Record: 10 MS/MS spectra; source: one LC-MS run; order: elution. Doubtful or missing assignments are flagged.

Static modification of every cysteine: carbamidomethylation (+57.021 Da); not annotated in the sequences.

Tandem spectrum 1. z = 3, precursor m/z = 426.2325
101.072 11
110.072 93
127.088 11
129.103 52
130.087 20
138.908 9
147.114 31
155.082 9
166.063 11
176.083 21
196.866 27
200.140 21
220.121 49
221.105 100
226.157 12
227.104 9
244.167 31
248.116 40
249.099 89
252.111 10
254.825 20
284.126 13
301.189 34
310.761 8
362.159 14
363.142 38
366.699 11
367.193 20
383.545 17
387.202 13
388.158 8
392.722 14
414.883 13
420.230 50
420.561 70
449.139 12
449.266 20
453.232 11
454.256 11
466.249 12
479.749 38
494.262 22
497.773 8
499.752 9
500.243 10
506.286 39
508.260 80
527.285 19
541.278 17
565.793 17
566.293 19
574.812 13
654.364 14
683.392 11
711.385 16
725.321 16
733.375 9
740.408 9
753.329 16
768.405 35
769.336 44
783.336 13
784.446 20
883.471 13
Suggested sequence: QHNLTRPEGPK (almost certain)
Molecular formula: C54H89N19O17; From protein: Succinate--CoA ligase [ADP-forming] subunit alpha, mitochondrial (LSC1, Q5A8X6); Position in protein: 247-257; Precursor neutral mass: 1275.676 Da; Residues whose order the peaks leave open: P7-E8
Ions assigned:
- immonium H, 110.072
- b2-NH3, 249.099
- b9-H2O++, 508.260
- precursor-NH3+++, 420.561
- y1-H2O, 129.103
- precursor-H2O+++, 420.230
- b2-H2O, 248.116
- y9++, 506.286
- b8-H2O++, 479.749
- b3-NH3, 363.142
- y3, 301.189
- y1, 147.114
- y2, 244.167
- y1-NH3, 130.087
- y8++, 449.266
- b6-NH3++, 367.193
- y5, 527.285
- b10++ 13C, 566.293
- b10++, 565.793
- y10+++, 383.545
- y7++, 392.722
- b3-H2O, 362.159
- PEG internal, 284.126
- y10++, 574.812
- y2-H2O, 226.157
- a1, 101.072
- y6, 683.392
- GP-CO internal, 127.088
- b6-H2O++, 366.699
- HN internal, 252.111
- PE internal, 227.104
- GP internal, 155.082
- b6-NH3, 733.375
- y9-NH3++, 497.773

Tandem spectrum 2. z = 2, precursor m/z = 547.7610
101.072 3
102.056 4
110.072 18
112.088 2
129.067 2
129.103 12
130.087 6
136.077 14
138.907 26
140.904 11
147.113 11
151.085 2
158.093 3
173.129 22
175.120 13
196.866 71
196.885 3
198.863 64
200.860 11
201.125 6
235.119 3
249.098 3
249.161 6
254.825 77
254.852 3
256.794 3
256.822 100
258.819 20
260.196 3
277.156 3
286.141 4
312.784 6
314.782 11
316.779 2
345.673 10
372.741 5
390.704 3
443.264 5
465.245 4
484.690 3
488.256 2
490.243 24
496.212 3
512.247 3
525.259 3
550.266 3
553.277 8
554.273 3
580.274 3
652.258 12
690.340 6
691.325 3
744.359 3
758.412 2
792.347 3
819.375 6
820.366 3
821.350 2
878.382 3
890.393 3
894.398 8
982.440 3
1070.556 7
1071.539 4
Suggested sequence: SINEADPAQK, carrying a sodium ion in place of a proton (+21.982 Da) at an undetermined site (about even)
Precursor neutral mass: 1093.507 Da
Ions assigned:
- a2, 173.129
- b6, 652.258
- y1-H2O, 129.103
- y1, 147.113
- y8, 894.398
- y1-NH3, 130.087
- b2, 201.125
- y4, 443.264
- immonium E, 102.056
- immonium Q, 101.072
- y5, 580.274

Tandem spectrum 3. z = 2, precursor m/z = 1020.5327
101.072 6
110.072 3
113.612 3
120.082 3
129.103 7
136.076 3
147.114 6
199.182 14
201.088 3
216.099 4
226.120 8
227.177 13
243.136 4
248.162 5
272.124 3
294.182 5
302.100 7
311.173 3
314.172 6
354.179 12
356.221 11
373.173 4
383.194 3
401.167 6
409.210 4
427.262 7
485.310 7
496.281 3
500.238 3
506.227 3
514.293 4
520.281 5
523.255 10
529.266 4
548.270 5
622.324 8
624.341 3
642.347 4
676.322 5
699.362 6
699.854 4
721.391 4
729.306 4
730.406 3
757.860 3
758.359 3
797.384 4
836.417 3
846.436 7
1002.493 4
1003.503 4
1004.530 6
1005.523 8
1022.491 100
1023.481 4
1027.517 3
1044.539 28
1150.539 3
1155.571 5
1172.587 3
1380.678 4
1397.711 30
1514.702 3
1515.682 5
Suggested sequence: IIEASQPQQPTGLQNADTK isolated at M+1 (almost certain)
Molecular formula: C86H143N25O32; From protein: 26S proteasome regulatory subunit 7 homolog (RPT1, Q5A2A0); Position in protein: 101-119; Precursor neutral mass: 2039.051 Da (M+1 peak); Residues whose order the peaks leave open: P7-Q8, P10-T11, G12-Q14, N15-D17
Ions assigned:
- y13, 1397.711
- y10, 1044.539
- a2, 199.182
- b2, 227.177
- QPQ internal, 354.179
- b3, 356.221
- y1-H2O, 129.103
- b4, 427.262
- y8, 846.436
- y1, 147.114
- immonium Q, 101.072
- IEA internal, 314.172
- y13++, 699.362
- y2, 248.162
- y5, 548.270
- y11-NH3, 1155.571
- b7-H2O, 721.391
- b6, 642.347
- y13-NH3, 1380.678
- b5, 514.293
- b5-H2O, 496.281
- y10-NH3, 1027.517
- b6-H2O, 624.341
- y11, 1172.587

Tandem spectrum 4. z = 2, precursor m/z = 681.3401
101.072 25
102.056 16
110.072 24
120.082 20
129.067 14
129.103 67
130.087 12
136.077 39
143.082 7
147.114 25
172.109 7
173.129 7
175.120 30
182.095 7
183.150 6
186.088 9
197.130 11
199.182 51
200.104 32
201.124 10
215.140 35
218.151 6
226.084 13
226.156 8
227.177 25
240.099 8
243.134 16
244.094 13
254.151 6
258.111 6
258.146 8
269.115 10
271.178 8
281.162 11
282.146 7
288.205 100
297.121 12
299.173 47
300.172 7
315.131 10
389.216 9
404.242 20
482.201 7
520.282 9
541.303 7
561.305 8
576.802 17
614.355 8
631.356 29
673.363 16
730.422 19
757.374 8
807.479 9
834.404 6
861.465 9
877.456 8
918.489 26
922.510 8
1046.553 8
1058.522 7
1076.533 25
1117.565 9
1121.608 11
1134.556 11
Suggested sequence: ENAQGMVGQLSAR isolated at M+1 (almost certain)
Molecular formula: C54H93N19O20S; From protein: RuvB-like helicase 2 (RVB2, Q5AGZ9); Position in protein: 43-55; Precursor neutral mass: 1360.666 Da (M+1 peak); Residues whose order the peaks leave open: E1-N2, G8-A12
Ions assigned:
- y1, 175.120
- y6, 631.356
- y9, 918.489
- immonium Q, 101.072
- y7, 730.422
- a1, 102.056
- b2-H2O, 226.084
- b2, 244.094
- b3-H2O, 297.121
- b3, 315.131
- y8, 861.465
- y10, 1046.553
- b5-H2O, 482.201

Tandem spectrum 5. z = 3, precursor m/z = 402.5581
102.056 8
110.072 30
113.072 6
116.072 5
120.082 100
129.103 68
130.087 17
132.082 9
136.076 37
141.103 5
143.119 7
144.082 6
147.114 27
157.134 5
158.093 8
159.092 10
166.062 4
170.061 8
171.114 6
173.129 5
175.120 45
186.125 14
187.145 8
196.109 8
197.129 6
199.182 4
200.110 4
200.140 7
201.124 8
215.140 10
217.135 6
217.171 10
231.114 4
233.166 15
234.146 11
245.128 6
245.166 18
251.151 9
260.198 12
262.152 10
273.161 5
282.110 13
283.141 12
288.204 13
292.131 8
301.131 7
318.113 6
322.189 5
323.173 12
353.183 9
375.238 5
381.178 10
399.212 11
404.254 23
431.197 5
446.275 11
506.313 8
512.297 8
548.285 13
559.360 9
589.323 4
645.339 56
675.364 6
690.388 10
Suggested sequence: LFNGKPPFER isolated at M+1 (about even)
Precursor neutral mass: 1204.652 Da (M+1 peak)
Ions assigned:
- immonium F, 120.082
- y5, 645.339
- y1, 175.120
- a2, 233.166
- y4, 548.285
- y5++, 323.173
- immonium E, 102.056
- y1-NH3, 158.093

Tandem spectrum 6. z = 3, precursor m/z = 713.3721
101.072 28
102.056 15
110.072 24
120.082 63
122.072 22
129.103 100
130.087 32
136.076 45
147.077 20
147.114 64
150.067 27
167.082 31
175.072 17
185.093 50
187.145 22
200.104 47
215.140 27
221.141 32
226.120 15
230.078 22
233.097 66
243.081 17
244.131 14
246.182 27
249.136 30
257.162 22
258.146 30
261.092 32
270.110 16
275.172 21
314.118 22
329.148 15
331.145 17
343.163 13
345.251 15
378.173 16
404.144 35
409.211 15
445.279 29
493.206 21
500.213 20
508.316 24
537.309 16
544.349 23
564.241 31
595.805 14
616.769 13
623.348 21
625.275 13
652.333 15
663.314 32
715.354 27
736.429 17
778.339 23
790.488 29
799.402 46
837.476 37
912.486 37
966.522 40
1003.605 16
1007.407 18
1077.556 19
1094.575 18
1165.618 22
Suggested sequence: GLIELLSEANQEVPDFLTK, carrying a sodium ion in place of a proton (+21.982 Da) at an undetermined site (less likely)
Precursor neutral mass: 2137.094 Da
Ions assigned:
- y1-H2O, 129.103
- y1, 147.114
- immonium F, 120.082
- y1-NH3, 130.087
- immonium Q, 101.072
- y4, 508.316
- y5, 623.348
- immonium E, 102.056
- y10++, 595.805

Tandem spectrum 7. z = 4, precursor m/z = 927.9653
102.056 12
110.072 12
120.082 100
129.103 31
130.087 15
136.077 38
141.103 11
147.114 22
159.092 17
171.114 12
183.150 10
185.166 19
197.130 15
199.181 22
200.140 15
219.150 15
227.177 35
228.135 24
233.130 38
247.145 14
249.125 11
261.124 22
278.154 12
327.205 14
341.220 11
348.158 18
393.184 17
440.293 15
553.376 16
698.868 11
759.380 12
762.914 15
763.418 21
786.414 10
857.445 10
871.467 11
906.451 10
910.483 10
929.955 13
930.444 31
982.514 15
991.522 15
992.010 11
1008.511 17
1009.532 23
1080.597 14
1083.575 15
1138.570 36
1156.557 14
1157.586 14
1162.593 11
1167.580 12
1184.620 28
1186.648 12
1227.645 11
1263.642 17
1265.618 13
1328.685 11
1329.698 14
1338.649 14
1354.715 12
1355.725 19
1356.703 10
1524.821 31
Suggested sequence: ILLNVLDNCEFTPYSSESTPVTFATSSHSHLIK isolated at M+1 (more likely than not) or ILLNVLDN[+0.9840]CEFTPYSSESTPVTFATSSHSHLIK (less likely)
The 1 Da shift has two readings: isotope or deamidation.
From protein: Mmc1 C-terminal domain-containing protein (CAALFM_C200590WA, A0A1D8PG47); Position in protein: 203-235; Precursor neutral mass: 3707.832 Da (M+1 peak)
Ions assigned (best match):
- immonium F, 120.082
- immonium Y, 136.077
- PY-CO internal, 233.130
- y21++, 1138.570
- b2, 227.177
- y1-H2O, 129.103
- y14, 1524.821
- b10, 1184.620
- LN internal, 228.135
- y9, 1009.532
- PY internal, 261.124
- y1, 147.114
- a2, 199.181
- y14++ 13C, 763.418
- PYS internal, 348.158
- y19++, 1008.511
- b5, 553.376
- y9-H2O, 991.522
- PV internal, 197.130
- y14++, 762.914
- y1-NH3, 130.087
- LN-CO internal, 200.140
- y10, 1080.597
- LNV internal, 327.205
- y12 13C, 1329.698
- y21+++, 759.380
- immonium E, 102.056
- b10-NH3, 1167.580
- immonium H, 110.072
- y11, 1227.645
- FT internal, 249.125
- y12, 1328.685
- LLN internal, 341.220

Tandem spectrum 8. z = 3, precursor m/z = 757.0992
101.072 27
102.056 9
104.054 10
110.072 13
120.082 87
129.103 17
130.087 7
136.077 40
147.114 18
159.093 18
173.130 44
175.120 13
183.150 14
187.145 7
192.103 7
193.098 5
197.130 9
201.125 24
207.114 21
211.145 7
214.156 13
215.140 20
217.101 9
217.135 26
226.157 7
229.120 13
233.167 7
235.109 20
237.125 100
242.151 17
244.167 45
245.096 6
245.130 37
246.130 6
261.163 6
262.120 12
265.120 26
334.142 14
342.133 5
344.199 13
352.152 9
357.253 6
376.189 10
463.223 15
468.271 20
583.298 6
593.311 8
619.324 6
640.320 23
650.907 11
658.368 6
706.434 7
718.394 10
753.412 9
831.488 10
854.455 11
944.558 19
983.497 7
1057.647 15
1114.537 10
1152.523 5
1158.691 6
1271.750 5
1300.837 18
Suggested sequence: TYSFLDIQPIAEAHVLIIPK isolated at M+1 (highly likely)
Molecular formula: C108H170N24O29; From protein: Adenosine 5'-monophosphoramidase HNT1 (HNT1, Q59WG0); Position in protein: 28-47; Precursor neutral mass: 2268.276 Da (M+1 peak); Residues whose order the peaks leave open: T1-Y2, F4-Q8, P9-I17
Ions assigned:
- a2, 237.125
- immonium F, 120.082
- y2, 244.167
- immonium Y, 136.077
- immonium Q, 101.072
- b2, 265.120
- y1, 147.114
- y1-H2O, 129.103
- SFLD internal, 463.223
- b3-H2O, 334.142
- immonium H, 110.072
- y12++, 650.907
- FLD internal, 376.189
- immonium E, 102.056
- b3, 352.152
- y1-NH3, 130.087
- y2-H2O, 226.157
- PIAEAH internal, 619.324
- y3, 357.253

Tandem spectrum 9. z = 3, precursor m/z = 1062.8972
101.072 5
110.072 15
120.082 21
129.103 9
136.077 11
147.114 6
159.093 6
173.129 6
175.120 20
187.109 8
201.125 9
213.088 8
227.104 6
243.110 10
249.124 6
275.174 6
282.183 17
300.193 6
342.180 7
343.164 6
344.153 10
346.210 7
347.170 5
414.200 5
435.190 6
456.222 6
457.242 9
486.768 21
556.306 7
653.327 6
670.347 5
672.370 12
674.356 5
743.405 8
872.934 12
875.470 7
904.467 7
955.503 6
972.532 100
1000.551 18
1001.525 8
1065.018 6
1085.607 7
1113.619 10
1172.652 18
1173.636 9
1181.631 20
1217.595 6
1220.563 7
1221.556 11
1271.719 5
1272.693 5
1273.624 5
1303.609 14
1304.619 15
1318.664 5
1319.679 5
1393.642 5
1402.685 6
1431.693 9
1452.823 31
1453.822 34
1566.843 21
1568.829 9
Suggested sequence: ALNDLEANPHAAALVEDVAVSIPPFASQAVR isolated at M+1 (highly likely)
Molecular formula: C141H225N39O45; From protein: Hsp70 family chaperone (LHS1, A0A1D8PGU0); Position in protein: 151-181; Precursor neutral mass: 3185.670 Da (M+1 peak); Residues whose order the peaks leave open: A1-D4, L5-A12, A13-D17, V18-A19, P24-V30
Ions assigned:
- y9, 972.532
- immonium F, 120.082
- y9++, 486.768
- y1, 175.120
- y11, 1172.652
- VSI-H2O internal, 282.183
- immonium H, 110.072
- b17++, 872.934
- y10, 1085.607
- y8, 875.470
- PPF internal, 342.180
- VSI internal, 300.193
- y9-NH3, 955.503
- b12, 1217.595
- LND internal, 343.164
- b4, 414.200
- immonium Q, 101.072
- y12, 1271.719

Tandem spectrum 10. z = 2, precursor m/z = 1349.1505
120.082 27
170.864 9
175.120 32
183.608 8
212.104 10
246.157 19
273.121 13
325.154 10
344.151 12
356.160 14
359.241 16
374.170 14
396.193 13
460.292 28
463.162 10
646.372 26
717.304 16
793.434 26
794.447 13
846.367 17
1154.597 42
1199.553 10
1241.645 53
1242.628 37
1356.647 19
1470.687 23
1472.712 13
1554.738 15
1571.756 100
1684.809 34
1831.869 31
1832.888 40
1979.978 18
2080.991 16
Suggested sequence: DDISGQTFFITNDSPTYFWTLAR isolated at M+2 (almost certain)
Molecular formula: C124H175N29O39; From protein: Sterol-4-alpha-carboxylate 3-dehydrogenase ERG26, decarboxylating (ERG26, Q5A1B0); Position in protein: 240-262; Precursor neutral mass: 2696.286 Da (M+2 peak); Residues whose order the peaks leave open: D1-I3, S4-T7, P15-Y17
Ions assigned:
- y13, 1571.756
- y10, 1241.645
- y9, 1154.597
- y14, 1684.809
- y1, 175.120
- y15, 1831.869
- y4, 460.292
- immonium F, 120.082
- y6, 793.434
- y5, 646.372
- y12, 1470.687
- y11, 1356.647
- y2, 246.157
- b8-H2O, 846.367
- b7, 717.304
- y3, 359.241
- y13-NH3, 1554.738
- SGQT internal, 374.170
- SGQ internal, 273.121
- TFF internal, 396.193
- b3, 344.151

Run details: The biological source of the sample is Candida albicans. Conditions of this sample: material: isolated mitochondria; extract: FASP trypsin digest. Proteins were digested with trypsin. Instrument = LTQ Orbitrap Elite; fragmentation = HCD.